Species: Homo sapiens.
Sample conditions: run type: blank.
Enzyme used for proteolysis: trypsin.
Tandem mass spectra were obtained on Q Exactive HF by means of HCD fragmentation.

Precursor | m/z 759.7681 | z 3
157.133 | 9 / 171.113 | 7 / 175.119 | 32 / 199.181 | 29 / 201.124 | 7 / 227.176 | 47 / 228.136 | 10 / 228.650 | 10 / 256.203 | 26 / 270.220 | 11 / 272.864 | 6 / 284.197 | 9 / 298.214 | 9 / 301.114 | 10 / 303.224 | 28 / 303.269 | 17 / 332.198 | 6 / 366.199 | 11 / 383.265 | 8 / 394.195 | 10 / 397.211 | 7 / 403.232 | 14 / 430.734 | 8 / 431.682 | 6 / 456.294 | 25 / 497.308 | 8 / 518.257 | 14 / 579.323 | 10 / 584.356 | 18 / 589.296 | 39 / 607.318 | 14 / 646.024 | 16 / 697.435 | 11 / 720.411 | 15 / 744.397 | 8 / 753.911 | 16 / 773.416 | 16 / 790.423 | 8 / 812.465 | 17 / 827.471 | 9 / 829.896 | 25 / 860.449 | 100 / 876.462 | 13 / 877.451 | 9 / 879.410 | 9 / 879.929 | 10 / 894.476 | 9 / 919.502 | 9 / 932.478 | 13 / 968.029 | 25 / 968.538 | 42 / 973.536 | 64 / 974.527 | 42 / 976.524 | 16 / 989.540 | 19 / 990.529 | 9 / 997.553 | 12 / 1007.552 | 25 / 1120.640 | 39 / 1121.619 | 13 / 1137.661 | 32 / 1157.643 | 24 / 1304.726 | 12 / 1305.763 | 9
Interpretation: VQIEHISSLIK[+56.0262]LSK[+56.0262]ADVER
Match confidence: 0.90
Not ruled out: none close
PTMs: propionylation on K11 and propionylation on K14
Calculated monoisotopic mass: 2276.2740 Da
Cleavages seen: 13 of 18
Protein: 26S proteasome non-ATPase regulatory subunit 11 (PSMD11, O00231)
Neutral mass: 2276.282 Da
Ions assigned: 175.119 is y1 | 199.181 is internal LI-CO | 201.124 is internal IS | 227.176 is internal LI | 228.136 is b2 | 270.220 is internal IK[+56.0262]-CO | 298.214 is internal IK[+56.0262] | 403.232 is y3 | 430.734 is y7^2 | 518.257 is y4 | 579.323 is y9^2 | 589.296 is y5 | 607.318 is b5 | 720.411 is b6 | 773.416 is y6 | 790.423 is b7-NH3 | 827.471 is y14-NH3^2 | 860.449 is y7 | 876.462 is b8-H2O | 877.451 is b8-NH3 | 894.476 is b8 | 973.536 is y8 | 989.540 is b9-H2O | 990.529 is b9-NH3 | 1007.552 is b9 | 1120.640 is b10 | 1157.643 is y9